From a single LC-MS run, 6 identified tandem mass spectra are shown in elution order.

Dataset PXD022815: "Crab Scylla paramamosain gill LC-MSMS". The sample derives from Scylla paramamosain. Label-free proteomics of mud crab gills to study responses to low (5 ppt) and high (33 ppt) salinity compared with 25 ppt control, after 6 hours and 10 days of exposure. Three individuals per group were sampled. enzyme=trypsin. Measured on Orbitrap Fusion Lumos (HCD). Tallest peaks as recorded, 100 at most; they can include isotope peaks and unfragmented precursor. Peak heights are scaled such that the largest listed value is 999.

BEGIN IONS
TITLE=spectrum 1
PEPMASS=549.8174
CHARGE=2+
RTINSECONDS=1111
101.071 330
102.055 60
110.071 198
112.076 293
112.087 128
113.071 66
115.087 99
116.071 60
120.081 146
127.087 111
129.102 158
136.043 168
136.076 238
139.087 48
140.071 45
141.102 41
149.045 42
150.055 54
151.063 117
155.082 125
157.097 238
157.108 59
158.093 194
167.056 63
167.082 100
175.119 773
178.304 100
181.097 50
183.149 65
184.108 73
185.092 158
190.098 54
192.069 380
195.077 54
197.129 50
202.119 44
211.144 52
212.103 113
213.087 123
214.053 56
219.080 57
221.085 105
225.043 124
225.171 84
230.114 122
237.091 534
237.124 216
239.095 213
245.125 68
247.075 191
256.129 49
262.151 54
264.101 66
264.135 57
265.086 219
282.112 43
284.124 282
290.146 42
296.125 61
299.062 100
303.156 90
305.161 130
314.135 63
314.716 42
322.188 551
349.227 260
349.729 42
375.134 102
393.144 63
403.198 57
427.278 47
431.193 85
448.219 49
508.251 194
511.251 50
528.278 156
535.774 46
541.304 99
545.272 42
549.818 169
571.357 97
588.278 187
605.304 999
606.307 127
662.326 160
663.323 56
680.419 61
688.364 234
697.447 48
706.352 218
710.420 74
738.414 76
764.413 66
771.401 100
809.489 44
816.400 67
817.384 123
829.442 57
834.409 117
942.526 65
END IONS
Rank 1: RIEEPIVSR (0.90)
Ions assigned:
* 175.119 = y1
* 158.093 = y1-NH3
* 549.818 = p²⁺
* 528.278 = b4
* 112.087 = imm R-NH3
* 541.304 = p-NH3²⁺
* 571.357 = y5
* 738.414 = b6
* 710.420 = a6
* 245.125 = y2-NH3
* 942.526 = y8
* 102.055 = imm E
* 157.108 = y1-H2O
* 829.442 = y7
* 262.151 = y2
* 511.251 = b4-NH3
* 256.129 = b4-NH3²⁺

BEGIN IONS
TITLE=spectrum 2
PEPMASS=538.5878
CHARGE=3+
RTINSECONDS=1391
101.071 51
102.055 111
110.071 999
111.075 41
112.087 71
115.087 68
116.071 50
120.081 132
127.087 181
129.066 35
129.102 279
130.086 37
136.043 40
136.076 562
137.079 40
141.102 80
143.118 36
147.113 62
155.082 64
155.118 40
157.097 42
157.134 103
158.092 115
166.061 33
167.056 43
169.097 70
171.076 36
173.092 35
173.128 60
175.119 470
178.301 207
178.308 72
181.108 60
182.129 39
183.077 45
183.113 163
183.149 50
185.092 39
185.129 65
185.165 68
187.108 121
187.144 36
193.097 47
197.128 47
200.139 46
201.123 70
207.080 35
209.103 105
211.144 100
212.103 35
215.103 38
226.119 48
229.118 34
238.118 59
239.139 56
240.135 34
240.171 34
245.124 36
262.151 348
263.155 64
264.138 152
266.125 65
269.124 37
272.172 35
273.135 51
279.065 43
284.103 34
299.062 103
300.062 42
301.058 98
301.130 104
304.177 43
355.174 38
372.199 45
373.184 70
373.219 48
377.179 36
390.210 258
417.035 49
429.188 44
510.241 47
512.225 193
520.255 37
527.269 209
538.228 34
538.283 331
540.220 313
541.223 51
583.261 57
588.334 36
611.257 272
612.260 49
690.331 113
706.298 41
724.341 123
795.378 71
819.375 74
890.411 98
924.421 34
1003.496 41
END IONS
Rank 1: (pyro)-QAGYHALAEYHQSR (0.99)
Ions assigned:
* 110.071 = imm H
* 136.076 = imm Y
* 175.119 = y1
* 262.151 = y2
* 540.220 = b5
* 611.257 = b6
* 390.210 = y3
* 527.269 = y4
* 512.225 = a5
* 264.138 = y4²⁺
* 724.341 = b7
* 158.092 = y1-NH3
* 690.331 = y5
* 102.055 = imm E
* 209.103 = int HA
* 301.130 = int YH
* 157.134 = int AL-CO
* 890.411 = y7
* 819.375 = y6
* 112.087 = imm R-NH3
* 795.378 = b8
* 373.184 = y3-NH3
* 266.125 = int HQ
* 185.129 = int AL
* 155.082 = a2
* 263.155 = y2+i
* 181.108 = int HA-CO
* 583.261 = a6
* 541.223 = b5+i
* 101.071 = imm Q
* 273.135 = int YH-CO
* 612.260 = b6+i
* 510.241 = y4-NH3
* 372.199 = y3-H2O
* 183.077 = b2
* 429.188 = int YHQ
* 1003.496 = y8
* 111.075 = imm H+i
* 137.079 = imm Y+i
* 245.124 = y2-NH3
* 212.103 = a3
* 129.066 = int AG
* 924.421 = b9

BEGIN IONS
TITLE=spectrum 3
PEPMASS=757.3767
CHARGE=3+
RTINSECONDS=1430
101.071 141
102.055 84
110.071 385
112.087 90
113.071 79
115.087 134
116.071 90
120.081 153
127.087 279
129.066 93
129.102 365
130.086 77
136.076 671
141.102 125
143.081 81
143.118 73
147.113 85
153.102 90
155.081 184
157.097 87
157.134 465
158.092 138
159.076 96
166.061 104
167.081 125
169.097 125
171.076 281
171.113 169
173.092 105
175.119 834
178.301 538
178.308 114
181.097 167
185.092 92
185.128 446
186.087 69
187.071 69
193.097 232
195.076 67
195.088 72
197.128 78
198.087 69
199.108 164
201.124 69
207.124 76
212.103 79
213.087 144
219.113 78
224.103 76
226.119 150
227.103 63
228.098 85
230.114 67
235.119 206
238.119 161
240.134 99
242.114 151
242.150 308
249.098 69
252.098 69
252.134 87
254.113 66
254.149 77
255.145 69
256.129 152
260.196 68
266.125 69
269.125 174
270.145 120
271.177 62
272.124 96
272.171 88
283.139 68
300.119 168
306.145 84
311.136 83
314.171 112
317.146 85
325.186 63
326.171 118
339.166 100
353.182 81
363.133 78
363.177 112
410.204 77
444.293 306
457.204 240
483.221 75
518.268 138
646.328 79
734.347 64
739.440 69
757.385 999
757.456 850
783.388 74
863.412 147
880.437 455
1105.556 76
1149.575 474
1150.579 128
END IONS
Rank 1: ALGYPTGTSTATPATPHQTNQR (0.90)
Ions assigned:
* 175.119 = y1
* 136.076 = imm Y
* 1149.575 = y10
* 157.134 = a2
* 880.437 = y7
* 185.128 = b2
* 110.071 = imm H
* 242.150 = b3
* 238.119 = int PTG-H2O
* 256.129 = int PTG
* 863.412 = y7-NH3
* 101.071 = imm Q
* 158.092 = y1-NH3
* 518.268 = y4
* 1150.579 = y10+i
* 270.145 = int ATP
* 363.177 = int PHQ
* 112.087 = imm R-NH3
* 252.134 = int ATP-H2O
* 646.328 = y5
* 783.388 = y6

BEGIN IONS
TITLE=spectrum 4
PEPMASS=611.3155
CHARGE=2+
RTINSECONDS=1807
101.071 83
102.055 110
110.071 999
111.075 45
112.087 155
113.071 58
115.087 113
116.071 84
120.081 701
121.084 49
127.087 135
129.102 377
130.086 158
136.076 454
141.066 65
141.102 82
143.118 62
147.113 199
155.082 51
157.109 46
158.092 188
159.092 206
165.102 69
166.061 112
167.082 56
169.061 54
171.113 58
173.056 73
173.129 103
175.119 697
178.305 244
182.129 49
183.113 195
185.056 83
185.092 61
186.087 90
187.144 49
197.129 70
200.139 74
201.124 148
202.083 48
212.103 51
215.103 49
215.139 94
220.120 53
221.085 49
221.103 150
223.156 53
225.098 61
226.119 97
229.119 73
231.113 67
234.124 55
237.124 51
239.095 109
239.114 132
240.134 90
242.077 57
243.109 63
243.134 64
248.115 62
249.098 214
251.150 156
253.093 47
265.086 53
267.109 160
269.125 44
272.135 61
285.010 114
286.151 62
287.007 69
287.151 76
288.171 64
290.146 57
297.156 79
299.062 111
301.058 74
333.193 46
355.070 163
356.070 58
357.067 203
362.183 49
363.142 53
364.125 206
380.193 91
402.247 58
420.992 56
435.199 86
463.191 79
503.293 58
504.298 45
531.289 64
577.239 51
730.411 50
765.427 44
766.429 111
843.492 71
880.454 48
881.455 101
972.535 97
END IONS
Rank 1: ANGVDYVSLQR (0.99)
Ions assigned:
* 175.119 = y1
* 136.076 = imm Y
* 158.092 = a2
* 112.087 = imm R-NH3
* 186.087 = b2
* 101.071 = imm Q
* 243.109 = b3
* 286.151 = y2-NH3
* 225.098 = b3-H2O
* 503.293 = y4
* 169.061 = b2-NH3
* 880.454 = y7
* 157.109 = y1-H2O
* 765.427 = y6

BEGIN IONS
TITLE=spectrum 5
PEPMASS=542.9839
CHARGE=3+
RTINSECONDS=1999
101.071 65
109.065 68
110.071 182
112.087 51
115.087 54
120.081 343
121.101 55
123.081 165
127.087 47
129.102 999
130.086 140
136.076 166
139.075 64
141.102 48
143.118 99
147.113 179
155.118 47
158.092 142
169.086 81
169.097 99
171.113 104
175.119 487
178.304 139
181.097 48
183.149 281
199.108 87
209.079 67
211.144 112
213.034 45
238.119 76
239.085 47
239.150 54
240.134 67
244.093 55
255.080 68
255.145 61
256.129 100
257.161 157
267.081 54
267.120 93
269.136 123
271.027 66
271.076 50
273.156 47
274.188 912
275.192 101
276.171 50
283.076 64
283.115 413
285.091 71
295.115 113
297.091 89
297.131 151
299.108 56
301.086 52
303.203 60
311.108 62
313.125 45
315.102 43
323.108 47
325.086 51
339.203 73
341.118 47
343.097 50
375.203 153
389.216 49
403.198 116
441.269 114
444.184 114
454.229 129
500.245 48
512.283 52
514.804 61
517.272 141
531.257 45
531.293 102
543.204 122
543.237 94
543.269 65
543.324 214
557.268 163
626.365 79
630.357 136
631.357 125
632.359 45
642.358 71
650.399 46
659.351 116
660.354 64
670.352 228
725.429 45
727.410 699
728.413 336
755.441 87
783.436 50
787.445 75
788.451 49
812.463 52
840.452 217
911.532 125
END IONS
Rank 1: KGAPTGFKIPIQDVR (0.99)
Ions assigned:
* 274.188 = y2
* 727.410 = y6
* 175.119 = y1
* 120.081 = b3-H2O²⁺
* 728.413 = y6+i
* 257.161 = b3
* 158.092 = y1-NH3
* 517.272 = y4
* 630.357 = y5
* 454.229 = int PIQD
* 631.357 = a7
* 659.351 = b7
* 403.198 = int PTGF
* 531.293 = int PTGFK
* 275.192 = y2+i
* 256.129 = int PTG
* 169.097 = b2-NH3
* 238.119 = int PTG-H2O
* 787.445 = b8
* 339.203 = int PIQ
* 240.134 = b3-NH3
* 101.071 = imm Q
* 660.354 = b7+i
* 239.150 = b3-H2O
* 512.283 = b6
* 112.087 = imm R-NH3
* 389.216 = y3
* 788.451 = b8+i
* 500.245 = y4-NH3
* 632.359 = a7+i

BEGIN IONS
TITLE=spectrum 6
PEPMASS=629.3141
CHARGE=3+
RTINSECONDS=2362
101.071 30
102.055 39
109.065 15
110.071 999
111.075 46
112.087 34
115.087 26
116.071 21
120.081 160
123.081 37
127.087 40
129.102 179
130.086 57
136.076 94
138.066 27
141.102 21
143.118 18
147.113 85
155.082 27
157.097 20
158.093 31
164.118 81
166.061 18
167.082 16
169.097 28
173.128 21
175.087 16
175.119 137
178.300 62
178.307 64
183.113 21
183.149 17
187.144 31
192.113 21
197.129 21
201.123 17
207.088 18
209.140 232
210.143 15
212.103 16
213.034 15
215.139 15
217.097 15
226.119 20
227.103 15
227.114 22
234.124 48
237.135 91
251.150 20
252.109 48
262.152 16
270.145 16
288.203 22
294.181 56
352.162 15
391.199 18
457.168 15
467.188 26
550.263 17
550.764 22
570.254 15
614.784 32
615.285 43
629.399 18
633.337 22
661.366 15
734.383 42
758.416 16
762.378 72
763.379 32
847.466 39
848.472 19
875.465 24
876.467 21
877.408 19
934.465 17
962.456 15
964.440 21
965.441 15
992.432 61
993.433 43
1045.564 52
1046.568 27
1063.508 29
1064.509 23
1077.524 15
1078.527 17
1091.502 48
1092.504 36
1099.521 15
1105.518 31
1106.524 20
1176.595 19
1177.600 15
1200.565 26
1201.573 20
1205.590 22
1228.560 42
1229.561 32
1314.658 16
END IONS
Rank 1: HVDDSRIFEELHNFK (0.99)
Ions assigned:
* 110.071 = imm H
* 209.140 = a2
* 129.102 = y1-H2O
* 120.081 = imm F
* 237.135 = b2
* 147.113 = y1
* 130.086 = y1-NH3
* 294.181 = y2
* 252.109 = int HN
* 111.075 = imm H+i
* 615.285 = b10²⁺+i
* 1228.560 = b10
* 102.055 = imm E
* 112.087 = imm R-NH3
* 614.784 = b10²⁺
* 1229.561 = b10+i
* 1200.565 = a10
* 467.188 = b4
* 550.764 = b9²⁺+i
* 251.150 = int LH
* 1201.573 = a10+i
* 1176.595 = y9
* 391.199 = y3-NH3
* 550.263 = b9²⁺
* 1177.600 = y9+i
* 1099.521 = b9
* 210.143 = a2+i
* 352.162 = b3